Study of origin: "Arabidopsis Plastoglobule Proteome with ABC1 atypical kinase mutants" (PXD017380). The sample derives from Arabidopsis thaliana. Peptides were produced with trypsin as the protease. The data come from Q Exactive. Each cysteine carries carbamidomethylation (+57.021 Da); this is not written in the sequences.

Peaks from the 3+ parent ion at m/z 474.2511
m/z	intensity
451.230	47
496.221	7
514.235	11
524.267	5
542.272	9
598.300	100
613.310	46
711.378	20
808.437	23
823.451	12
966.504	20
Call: VFAHSAPIFFER (0.99)
Molecular formula: C69H97N17O16
Monoisotopic mass: 1419.7299 Da
Error: +1.1 ppm
Share of listed intensity explained: 94%
Bond coverage: 6 of 11
Observed mass: 1419.731 Da
Fragment assignments: [(451.230, "y3"), (598.300, "y4"), (711.378, "y5"), (808.437, "y6"), (966.504, "y8"), (542.272, "b5"), (613.310, "b6"), (823.451, "b8"), (524.267, "b5-H2O")]